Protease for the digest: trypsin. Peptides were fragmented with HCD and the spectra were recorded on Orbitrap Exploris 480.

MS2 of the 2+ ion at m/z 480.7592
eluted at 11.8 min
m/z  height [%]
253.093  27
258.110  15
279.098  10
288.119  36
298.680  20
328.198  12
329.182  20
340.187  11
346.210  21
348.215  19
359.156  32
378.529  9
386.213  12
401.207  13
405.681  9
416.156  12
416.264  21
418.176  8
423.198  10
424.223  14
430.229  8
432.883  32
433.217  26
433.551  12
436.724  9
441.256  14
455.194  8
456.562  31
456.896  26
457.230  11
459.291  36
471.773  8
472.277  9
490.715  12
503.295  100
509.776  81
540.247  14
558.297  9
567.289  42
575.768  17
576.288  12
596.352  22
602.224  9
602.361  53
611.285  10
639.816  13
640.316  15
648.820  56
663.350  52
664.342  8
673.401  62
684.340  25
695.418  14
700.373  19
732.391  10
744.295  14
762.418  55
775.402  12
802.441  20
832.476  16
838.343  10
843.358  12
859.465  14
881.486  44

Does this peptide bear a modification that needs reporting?
None to report.

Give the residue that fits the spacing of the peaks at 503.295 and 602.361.
The difference is 99.066, which corresponds to valine (V), residue mass 99.068.

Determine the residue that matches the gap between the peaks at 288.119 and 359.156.
The residue matching the gap of 71.037 is alanine (A), residue mass 71.037.

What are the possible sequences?
TGEAVSGALR
Confidence: 0.99
Could also be: nothing close

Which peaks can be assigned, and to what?
y4+ at 416.264, y5+ at 503.295, y6+ at 602.361, y7+ at 673.401, y8+ at 802.441, y9+ at 859.465, y9++ at 430.229, b3+ at 288.119, b4+ at 359.156, y7-H2O++ at 328.198, internal GEA at 258.110, internal SGAL at 329.182
Probable second peptide in the scan: AAYDHGEVHLQAK [z=3] - y3+ at 346.210, y4+ at 459.291, y5+ at 596.352, y6+ at 695.418, b7+ at 744.295, b8+ at 843.358, y8+ at 881.486